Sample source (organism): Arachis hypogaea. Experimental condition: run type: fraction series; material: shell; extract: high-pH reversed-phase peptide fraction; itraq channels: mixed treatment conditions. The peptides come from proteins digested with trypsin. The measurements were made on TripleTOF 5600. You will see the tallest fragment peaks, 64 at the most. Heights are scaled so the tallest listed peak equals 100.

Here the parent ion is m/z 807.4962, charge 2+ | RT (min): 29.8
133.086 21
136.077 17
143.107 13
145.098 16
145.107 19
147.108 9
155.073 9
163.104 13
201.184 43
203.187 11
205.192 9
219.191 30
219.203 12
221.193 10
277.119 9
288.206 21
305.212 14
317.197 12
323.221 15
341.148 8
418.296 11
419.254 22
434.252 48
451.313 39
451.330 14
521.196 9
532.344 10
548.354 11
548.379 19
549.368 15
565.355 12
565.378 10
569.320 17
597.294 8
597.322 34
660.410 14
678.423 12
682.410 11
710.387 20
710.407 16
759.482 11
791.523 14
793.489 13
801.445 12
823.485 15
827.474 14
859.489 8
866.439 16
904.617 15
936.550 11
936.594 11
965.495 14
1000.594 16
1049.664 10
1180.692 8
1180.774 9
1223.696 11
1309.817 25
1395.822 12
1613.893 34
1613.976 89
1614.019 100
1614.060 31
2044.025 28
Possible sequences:
1. (itraq8)-EYILLINK(itraq8) 99%
Molecular formula: C62[13C]14H128N16[15N]2O19; Intensity explained: 31%; Order not fixed by the main ion series: none
Assigned peaks: 451.313 y1 | 565.355 y2 | 791.523 y4 | 904.617 y5 | 1180.774 y7 | 434.252 b1 | 597.322 b2 | 710.407 b3 | 823.485 b4 | 1049.664 b6 | 569.320 a2 | 682.410 a3 | 1614.019 prec | 136.077 imm. Y | 305.212 whole tag